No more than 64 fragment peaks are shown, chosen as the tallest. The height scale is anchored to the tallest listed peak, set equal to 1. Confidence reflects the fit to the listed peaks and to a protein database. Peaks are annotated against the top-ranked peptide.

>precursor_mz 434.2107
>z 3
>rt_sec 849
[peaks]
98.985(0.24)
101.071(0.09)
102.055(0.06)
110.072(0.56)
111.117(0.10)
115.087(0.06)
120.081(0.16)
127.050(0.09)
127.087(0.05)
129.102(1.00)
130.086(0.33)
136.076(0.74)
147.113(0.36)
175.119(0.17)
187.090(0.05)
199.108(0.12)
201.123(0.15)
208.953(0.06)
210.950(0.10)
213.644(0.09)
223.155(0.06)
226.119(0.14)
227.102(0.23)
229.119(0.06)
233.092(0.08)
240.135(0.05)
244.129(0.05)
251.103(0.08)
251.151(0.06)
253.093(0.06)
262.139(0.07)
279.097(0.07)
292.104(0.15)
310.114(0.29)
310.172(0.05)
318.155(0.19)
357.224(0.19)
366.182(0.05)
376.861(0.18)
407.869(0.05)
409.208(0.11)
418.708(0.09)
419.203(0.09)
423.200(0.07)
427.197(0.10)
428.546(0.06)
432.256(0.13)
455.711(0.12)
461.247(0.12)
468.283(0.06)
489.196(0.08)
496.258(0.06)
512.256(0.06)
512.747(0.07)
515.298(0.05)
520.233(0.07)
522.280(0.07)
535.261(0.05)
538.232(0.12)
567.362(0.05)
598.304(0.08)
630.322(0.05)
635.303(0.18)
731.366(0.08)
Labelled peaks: 129.102 y1-H2O, 110.072 imm(H), 147.113 y1, 130.086 y1-NH3, 310.114 b3, 318.155 y5++, 376.861 y9+++, 635.303 y5, 120.081 imm(F), 292.104 b3-H2O, 409.208 y3, 489.196 int PEFD, 423.200 b4, 262.139 y2, 102.055 imm(E), 496.258 y8++, 244.129 y2-H2O
Best match: GDHLDKPEFDK (0.99)
Modified residues: none; Monoisotopic mass: 1299.6095 Da; Mass error: +0.6 ppm; Explained intensity: 44%; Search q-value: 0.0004; From protein: DNA-directed RNA polymerase subunit beta' (rpoC, Q9AAU1); Taxon: Caulobacter vibrioides; Stretches of unproven order: G1-D2, D5-K6, P7-E8

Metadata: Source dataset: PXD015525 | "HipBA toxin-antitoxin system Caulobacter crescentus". Species sampled: Caulobacter vibrioides NA1000. Recorded for this sample: strain: NA1000; material: cells; genotype: wild type; time: exponential phase; medium: PYE; extract: SCX fraction, IMAC phosphopeptide enrichment. Digest: trypsin. Tandem mass spectra were obtained on Q Exactive by means of HCD fragmentation.